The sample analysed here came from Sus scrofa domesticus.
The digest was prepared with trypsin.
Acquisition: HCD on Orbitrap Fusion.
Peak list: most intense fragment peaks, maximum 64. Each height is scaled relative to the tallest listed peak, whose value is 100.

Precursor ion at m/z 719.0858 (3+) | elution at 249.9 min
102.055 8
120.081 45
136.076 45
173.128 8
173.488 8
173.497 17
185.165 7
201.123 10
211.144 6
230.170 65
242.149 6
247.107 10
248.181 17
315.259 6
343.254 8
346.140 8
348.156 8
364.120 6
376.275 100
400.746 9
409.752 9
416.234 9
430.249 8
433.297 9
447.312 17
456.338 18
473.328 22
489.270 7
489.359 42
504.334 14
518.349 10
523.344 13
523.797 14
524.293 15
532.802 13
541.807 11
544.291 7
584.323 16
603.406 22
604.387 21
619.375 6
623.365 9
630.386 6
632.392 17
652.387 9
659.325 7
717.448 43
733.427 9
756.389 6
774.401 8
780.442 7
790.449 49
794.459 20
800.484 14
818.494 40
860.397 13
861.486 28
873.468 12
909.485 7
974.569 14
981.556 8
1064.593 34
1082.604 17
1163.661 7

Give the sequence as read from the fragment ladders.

The neutral mass of the precursor (m/z 719.0858, 3+) is 2154.236 Da.

y series read C-terminus first; origin at water plus a proton (19.018):
y1 376.275: +357.257 = K(+229.16)
y2 489.359: +113.084 = L/I
y3 604.387: +115.028 = D
y4 733.427: +129.040 = E
y5 790.449: +57.022 = G
y6 861.486: +71.037 = A
y7 974.569: +113.083 = L/I
Subtracting the last y ion from MH+: 1180.67 = an unread stretch

Reading from the N-terminal end, the b series starts at a proton (1.007):
b1 343.254: +342.247 = L/I with the terminal +229.16
b2 456.338: +113.084 = L/I
b3 603.406: +147.068 = F
b4 717.448: +114.042 = N
b5 818.494: +101.046 = T
b6 981.556: +163.062 = Y
b7 1082.604: +101.048 = T

The complement of y 974.569 lies 99.08 from b 1082.604: V

Spectrum assigned to [+229.1629]-LLFNTYTVLAGEDLK[+229.1629] (calc. 2154.234 Da). The steps do not tell L from I, so the letters chosen there are not shown by the ladders.

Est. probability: 99%
Annotated peaks: {"immonium E": 102.06, "immonium F": 120.08, "immonium Y": 136.08, "internal TV-CO": 173.13, "internal TV": 201.12, "intact tag": 230.17, "internal LAG": 242.15, "a1": 315.26, "b1": 343.25, "y1": 376.28, "b2": 456.34, "y2": 489.36, "b3": 603.41, "y3": 604.39, "b4": 717.45, "y4": 733.43, "y5": 790.45, "b5-H2O": 800.48, "b5": 818.49, "y6": 861.49, "y7": 974.57, "b6": 981.56, "b7-H2O": 1064.59, "b7": 1082.60, "b8-H2O": 1163.66}